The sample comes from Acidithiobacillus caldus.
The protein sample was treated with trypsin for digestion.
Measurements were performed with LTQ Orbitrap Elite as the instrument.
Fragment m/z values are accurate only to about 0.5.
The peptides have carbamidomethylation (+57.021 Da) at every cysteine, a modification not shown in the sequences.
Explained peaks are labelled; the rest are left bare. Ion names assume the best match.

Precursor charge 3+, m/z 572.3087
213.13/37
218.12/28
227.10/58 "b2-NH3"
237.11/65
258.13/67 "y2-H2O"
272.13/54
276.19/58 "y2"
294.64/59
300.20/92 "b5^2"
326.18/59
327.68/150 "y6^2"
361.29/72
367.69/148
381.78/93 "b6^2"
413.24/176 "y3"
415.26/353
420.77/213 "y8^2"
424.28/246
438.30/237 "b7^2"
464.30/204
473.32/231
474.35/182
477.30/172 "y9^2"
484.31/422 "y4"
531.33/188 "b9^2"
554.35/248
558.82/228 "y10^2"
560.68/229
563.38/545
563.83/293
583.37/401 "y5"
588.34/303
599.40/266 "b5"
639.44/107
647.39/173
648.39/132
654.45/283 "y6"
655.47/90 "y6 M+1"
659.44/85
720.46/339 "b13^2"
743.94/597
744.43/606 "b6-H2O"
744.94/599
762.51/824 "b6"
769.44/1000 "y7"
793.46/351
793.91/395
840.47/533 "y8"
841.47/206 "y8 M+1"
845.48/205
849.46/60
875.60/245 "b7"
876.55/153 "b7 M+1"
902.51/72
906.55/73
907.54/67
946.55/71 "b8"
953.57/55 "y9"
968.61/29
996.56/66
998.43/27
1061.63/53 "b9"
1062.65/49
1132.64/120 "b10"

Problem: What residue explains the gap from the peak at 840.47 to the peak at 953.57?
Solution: For a gap of 113.10, the match is leucine or isoleucine (L/I), with residue mass 113.08.

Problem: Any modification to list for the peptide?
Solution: No, none to report.

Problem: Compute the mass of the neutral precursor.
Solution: It comes to 1713.904 Da, via (m/z − 1.00728) × 3.

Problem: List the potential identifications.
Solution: {"SRELLYLADAVAHEK": "high"}

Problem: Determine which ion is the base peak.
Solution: The peak at m/z 769.44 is y7: the last 7 residues (DAVAHEK), charge 1+.

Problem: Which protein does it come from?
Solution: Transcription termination/antitermination protein NusA (nusA, A0A1E7YJS0), residues 2 to 16.